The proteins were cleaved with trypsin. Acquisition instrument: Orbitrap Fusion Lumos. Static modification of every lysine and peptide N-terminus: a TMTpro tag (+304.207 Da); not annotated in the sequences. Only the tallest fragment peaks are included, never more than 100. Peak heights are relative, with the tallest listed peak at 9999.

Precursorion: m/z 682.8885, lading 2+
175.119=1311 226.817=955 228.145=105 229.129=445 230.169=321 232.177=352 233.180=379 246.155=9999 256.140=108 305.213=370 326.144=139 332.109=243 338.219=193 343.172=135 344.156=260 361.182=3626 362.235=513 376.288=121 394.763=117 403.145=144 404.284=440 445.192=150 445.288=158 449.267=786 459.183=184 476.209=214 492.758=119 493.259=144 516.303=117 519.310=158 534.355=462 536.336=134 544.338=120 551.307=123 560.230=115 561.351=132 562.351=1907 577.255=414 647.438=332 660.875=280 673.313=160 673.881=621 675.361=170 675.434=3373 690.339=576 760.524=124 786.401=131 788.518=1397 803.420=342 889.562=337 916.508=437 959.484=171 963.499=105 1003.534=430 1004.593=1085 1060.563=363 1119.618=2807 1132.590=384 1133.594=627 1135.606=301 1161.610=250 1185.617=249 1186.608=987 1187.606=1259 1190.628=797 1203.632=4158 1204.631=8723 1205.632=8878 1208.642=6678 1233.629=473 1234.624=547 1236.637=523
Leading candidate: GSLLLTDDAR
Confidence in the match: 0.99
Alternative assignments: none close
Modifications: only the fixed ones | Chemical formula: C52[13C]7H102N14[15N]2O20 | Precursor mass error: -0.5 ppm | Bonds covered: 9 of 9
Assigned peaks: y1 = 175.119, y2-H2O = 228.145, y2-NH3 = 229.129, y2 = 246.155, cleaved tag = 305.213, int(TDD) = 332.109, y3-H2O = 343.172, y3-NH3 = 344.156, y3 = 361.182, b1 = 362.235, int(TDDA) = 403.145, int(LTDD) = 445.192, b2 = 449.267, y4-NH3 = 459.183, y4 = 476.209, a3 = 534.355, b3-H2O = 544.338, y5-NH3 = 560.230, b3 = 562.351, y5 = 577.255, a4 = 647.438, y6-NH3 = 673.313, precursor-H2O^2+ = 673.881, b4 = 675.434, y6 = 690.339, a5 = 760.524, y7-NH3 = 786.401, b5 = 788.518, y7 = 803.420, b6 = 889.562, y8 = 916.508, y9 = 1003.534, b7 = 1004.593, b8 = 1119.618